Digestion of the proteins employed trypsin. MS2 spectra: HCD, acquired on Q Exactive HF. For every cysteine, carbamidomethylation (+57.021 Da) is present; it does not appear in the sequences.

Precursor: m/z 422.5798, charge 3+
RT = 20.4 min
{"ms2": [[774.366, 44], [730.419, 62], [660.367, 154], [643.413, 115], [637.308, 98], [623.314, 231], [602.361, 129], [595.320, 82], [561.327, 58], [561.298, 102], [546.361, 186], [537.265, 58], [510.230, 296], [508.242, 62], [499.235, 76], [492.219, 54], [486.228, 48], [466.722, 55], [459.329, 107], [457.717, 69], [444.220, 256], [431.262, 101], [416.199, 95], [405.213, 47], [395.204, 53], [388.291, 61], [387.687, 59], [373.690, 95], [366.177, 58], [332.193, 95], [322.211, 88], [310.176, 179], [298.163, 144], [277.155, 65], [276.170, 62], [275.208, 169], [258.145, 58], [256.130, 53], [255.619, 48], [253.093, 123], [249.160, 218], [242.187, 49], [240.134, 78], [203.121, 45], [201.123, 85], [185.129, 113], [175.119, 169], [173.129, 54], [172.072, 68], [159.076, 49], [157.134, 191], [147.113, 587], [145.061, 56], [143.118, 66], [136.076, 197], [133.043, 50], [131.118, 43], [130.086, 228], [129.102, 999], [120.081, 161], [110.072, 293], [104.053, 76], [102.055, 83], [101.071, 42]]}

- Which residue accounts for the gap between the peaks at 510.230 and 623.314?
  Delta = 113.084; match: leucine or isoleucine (L/I) (residue mass 113.084).

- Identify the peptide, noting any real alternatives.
  SGIHDLPSAIKK (confidence 0.99)

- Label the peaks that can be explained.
  - imm H, 110.072
- y1-18, 129.102
- y1-17, 130.086
- b2, 145.061
- y1, 147.113
- b3-18, 240.134
- b5^2+, 255.619
- int PSA, 256.130
- b3, 258.145
- y2, 275.208
- y6^2+, 322.211
- int IHD, 366.177
- y3, 388.291
- b4, 395.204
- y4, 459.329
- b5-18, 492.219
- b5, 510.230
- y5, 546.361
- a6, 595.320
- b6, 623.314
- y6, 643.413